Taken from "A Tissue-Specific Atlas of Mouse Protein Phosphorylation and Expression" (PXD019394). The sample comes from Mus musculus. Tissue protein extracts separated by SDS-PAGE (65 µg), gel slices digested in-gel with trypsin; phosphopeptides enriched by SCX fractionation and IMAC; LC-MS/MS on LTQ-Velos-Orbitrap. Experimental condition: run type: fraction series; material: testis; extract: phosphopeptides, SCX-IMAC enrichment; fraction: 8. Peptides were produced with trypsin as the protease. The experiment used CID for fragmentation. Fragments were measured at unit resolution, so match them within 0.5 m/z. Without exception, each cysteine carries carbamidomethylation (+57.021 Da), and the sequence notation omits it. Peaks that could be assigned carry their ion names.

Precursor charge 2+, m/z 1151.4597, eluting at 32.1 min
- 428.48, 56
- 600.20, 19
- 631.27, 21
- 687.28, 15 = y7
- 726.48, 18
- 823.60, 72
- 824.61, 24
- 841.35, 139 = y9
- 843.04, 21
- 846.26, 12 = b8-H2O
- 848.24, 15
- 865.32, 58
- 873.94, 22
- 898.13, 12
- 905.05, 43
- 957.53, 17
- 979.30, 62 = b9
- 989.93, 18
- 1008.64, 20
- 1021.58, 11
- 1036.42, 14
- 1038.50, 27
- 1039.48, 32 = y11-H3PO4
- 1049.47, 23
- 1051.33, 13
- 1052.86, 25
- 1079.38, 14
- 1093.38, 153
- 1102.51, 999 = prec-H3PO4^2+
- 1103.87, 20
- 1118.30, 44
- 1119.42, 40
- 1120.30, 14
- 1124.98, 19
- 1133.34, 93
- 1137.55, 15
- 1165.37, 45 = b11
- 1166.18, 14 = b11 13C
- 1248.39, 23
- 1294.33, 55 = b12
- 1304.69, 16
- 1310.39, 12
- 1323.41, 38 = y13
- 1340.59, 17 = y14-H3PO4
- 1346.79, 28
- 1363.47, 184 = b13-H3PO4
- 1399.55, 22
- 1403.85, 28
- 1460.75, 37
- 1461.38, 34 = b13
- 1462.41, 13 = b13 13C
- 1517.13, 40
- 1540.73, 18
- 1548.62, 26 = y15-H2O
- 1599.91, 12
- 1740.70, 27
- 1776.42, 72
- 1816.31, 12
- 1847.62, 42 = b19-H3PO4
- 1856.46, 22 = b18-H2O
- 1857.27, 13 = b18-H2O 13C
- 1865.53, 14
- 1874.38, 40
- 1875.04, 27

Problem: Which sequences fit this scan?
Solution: SGSEDEMKDADES[+79.9663]PGSGDAPLK
Estimated probability: 99%
Other contenders: none

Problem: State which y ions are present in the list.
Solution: y7, y9 and y13.

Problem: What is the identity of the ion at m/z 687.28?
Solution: m/z 687.28 is assigned as y7, that is, the last 7 residues (SGDAPLK), charge 1+.